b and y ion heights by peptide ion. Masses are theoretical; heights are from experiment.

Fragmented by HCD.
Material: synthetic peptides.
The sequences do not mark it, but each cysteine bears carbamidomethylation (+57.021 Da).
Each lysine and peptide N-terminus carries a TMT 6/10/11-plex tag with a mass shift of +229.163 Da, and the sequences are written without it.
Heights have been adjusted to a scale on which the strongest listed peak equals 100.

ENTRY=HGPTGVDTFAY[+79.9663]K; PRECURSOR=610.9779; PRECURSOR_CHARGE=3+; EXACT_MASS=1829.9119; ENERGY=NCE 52
          Mass    INTENSITY %     Annotation
--------------------------------------------
       184.118             19           b1++
       212.629             15           b2++
       261.155              6           b3++
       311.679              8           b4++
       340.190             23           b5++
       345.675              5           y3++
       367.229             63             b1
       376.276             56             y1
       424.251            100             b2
       447.238              4           b7++
       521.303              2             b3
       619.305             27             y2
       622.351             10             b4
       679.372             22             b5
       690.343             21             y3
       778.441              3             b6
       837.411              3             y4
       893.468              5             b7

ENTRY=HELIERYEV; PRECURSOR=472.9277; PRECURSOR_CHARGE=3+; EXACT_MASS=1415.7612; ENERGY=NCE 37
          Mass    INTENSITY %     Annotation
--------------------------------------------
       118.086              7             y1
       184.118             18           b1++
       248.639             29           b2++
       305.182             13           b3++
       361.724              2           b4++
       367.229             88             b1
       496.272            100             b2
       504.295             11           b6++
       566.293             16             y4
       585.827              2           b7++
       609.356             29             b3
       650.348              5           b8++
       695.336             50             y5
       722.440              2             b4
       808.420             51             y6
       851.482              2             b5
       921.504             10             y7
      1050.547              1             y8

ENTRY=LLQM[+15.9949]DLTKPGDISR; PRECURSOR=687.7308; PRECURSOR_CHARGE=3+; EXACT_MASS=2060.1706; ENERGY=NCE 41
          Mass    INTENSITY %     Annotation
--------------------------------------------
       175.119             49             y1
       262.151              9             y2
       343.254             76             b1
       375.235            100             y3
       456.338             51             b2
       490.262              5             y4
       501.301             18           y7++
       547.283              4             y5
       551.825              7           y8++
       584.397             32             b3
       608.367             42           y9++
       644.336             57             y6
       665.880              7          y10++
       709.428              2           b8++
       846.459              5             b5
       900.521              1          b12++
      1001.594              5             y7
      1060.591              5             b7
      1102.642              6             y8
      1215.726              5             y9
      1330.753              3            y10
      1686.950              3            b11